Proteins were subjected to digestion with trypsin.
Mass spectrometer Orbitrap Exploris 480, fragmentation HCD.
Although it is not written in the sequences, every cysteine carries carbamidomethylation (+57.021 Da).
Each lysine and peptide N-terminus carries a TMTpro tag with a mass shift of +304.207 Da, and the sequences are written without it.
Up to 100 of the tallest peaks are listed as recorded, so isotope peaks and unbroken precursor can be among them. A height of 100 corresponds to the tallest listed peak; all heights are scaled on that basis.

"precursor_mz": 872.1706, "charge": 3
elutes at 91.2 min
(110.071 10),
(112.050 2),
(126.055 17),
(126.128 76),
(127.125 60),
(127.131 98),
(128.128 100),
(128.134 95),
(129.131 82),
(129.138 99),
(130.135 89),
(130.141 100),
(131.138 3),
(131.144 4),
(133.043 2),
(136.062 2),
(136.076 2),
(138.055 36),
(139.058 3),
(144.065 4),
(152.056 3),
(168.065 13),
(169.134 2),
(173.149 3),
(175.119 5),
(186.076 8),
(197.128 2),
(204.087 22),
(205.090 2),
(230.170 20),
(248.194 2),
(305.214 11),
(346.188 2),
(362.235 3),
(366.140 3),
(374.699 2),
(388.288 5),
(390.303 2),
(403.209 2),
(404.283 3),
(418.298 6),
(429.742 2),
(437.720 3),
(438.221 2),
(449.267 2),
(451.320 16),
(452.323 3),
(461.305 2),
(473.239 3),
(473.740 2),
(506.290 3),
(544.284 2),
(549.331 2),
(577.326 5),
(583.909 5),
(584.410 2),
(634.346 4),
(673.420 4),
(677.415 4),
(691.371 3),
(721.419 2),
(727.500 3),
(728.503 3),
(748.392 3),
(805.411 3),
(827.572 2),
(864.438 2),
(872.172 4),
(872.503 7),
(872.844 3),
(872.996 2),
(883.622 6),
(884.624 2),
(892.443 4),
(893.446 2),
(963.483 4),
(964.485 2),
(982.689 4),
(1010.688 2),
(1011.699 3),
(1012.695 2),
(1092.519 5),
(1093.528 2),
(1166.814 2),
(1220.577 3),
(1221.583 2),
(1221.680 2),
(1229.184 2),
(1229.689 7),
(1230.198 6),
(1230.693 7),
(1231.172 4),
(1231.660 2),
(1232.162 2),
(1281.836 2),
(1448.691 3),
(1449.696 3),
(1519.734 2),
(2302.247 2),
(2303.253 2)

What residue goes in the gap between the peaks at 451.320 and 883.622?
For a gap of 432.302, the match is lysine (K) with a TMTpro tag, with residue mass 432.302.

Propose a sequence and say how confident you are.
GSGAGGGGSAEQLDALVKK [firm]

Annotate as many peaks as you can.
reporter (128.13), reporter (130.14), reporter (129.14), reporter (127.13), reporter (128.13), reporter (130.14), reporter (129.13), reporter (126.13), reporter (127.13), y1 (451.32), cleaved tag (305.21), prec^3 iso1 (872.50), y2 (883.62), b4 (577.33), b11 (1092.52), y5^2 (583.91), prec^3 (872.17), b9 (892.44), reporter (131.14), b5 (634.35), b10 (963.48), y3 (982.69), b6 (691.37), reporter (131.14), y1 iso1 (452.32), b14 iso1 (1449.70), b1 (362.24), b14 (1448.69), b3 (506.29), prec^3 iso2 (872.84), b7 (748.39), b8 (805.41), b12 (1220.58), b10 iso1 (964.49), y6 (1281.84), y5^2 iso1 (584.41), b15 (1519.73), y2 iso1 (884.62), b2 (449.27), b12 iso1 (1221.58), b9 iso1 (893.45), y5 (1166.81), b11 iso1 (1093.53), a4 (549.33)

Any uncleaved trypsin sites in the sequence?
Number missed: 1, directly after K18.

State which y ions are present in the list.
y1, y2, y3, y5 and y6.

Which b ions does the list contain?
b1, b2, b3, b4, b5, b6, b7, b8, b9, b10, b11, b12, b14 and b15.